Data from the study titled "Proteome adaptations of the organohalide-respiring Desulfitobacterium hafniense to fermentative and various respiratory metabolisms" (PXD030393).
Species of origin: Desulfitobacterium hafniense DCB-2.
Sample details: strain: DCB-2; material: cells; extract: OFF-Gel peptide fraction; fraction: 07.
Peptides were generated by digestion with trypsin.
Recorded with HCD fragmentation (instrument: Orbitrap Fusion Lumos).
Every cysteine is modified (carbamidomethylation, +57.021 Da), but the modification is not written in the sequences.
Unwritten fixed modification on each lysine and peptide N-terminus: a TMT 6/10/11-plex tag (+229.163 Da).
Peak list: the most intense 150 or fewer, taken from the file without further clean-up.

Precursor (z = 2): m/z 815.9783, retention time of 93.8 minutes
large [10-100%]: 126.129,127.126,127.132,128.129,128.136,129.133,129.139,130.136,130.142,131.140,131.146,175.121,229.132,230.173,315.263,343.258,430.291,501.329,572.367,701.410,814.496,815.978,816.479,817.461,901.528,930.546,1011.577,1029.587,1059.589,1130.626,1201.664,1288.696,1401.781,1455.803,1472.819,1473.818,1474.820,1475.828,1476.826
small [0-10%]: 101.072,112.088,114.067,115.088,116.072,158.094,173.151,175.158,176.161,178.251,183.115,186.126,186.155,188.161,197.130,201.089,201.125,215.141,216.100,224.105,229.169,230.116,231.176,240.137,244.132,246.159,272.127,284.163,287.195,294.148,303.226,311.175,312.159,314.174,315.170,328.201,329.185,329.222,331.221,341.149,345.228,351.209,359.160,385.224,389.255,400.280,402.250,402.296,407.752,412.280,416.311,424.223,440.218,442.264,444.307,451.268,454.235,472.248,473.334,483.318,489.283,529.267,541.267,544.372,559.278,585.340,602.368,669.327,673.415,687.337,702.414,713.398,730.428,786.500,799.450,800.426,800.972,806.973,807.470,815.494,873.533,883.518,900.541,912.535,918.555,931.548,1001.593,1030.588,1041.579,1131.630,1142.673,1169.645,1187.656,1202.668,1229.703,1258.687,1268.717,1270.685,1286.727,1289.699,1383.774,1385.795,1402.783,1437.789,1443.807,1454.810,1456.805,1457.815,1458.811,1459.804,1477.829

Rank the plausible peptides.
LSAAELSQISGVAR [99%]

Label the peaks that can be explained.
815.978 = p^2, 230.173 = whole tag, 701.410 = b5, 1288.696 = y13, 175.121 = y1, 930.546 = y9, 129.139 = tag reporter, 343.258 = b1, 129.133 = tag reporter, 315.263 = a1, 131.146 = tag reporter, 430.291 = b2, 126.129 = tag reporter, 128.136 = tag reporter, 130.136 = tag reporter, 572.367 = b4, 130.142 = tag reporter, 1130.626 = y11, 501.329 = b3, 131.140 = tag reporter, 127.126 = tag reporter, 127.132 = tag reporter, 1029.587 = b8, 1201.664 = y12, 128.129 = tag reporter, 901.528 = b7, 1059.589 = y10, 816.479 = p^2 isotope, 1011.577 = b8-18, 229.132 = y2-17, 806.973 = p-18^2, 883.518 = b7-18, 489.283 = y5, 473.334 = a3, 673.415 = a5, 158.094 = y1-17, 216.100 = internal SQ, 1289.699 = y13 isotope, 402.250 = y4, 1270.685 = y13-18, 402.296 = a2, 1142.673 = b9, 602.368 = y6, 329.185 = internal LSQ, 359.160 = internal SAAE, 246.159 = y2, 730.428 = y7, 1001.593 = a8, 311.175 = internal LSQ-18, 244.132 = internal SGV, 544.372 = a4, 1286.727 = b11, 201.089 = internal AE, 201.125 = internal LS, 800.426 = y8-17, 1229.703 = b10, 1268.717 = b11-18, 412.280 = b2-18, 702.414 = b5 isotope, 483.318 = b3-18, 101.072 = Imm-Q, 272.127 = internal AAE, 230.116 = internal SAA, 931.548 = y9 isotope, 1041.579 = y10-18, 713.398 = y7-17, 1131.630 = y11 isotope, 315.170 = internal SGVA, 112.088 = Imm-R-17, 314.174 = internal AEL, 345.228 = y3, 873.533 = a7, 328.201 = y3-17, 1202.668 = y12 isotope, 1030.588 = b8 isotope, 183.115 = internal LS-18, 1385.795 = b12, 231.176 = whole tag isotope, 385.224 = y4-17, 585.340 = y6-17, 799.450 = y8-18, 912.535 = y9-18, 807.470 = p-18^2 isotope

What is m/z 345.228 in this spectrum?
mz=345.228; ion=y3; description=the last 3 residues (VAR), charge 1+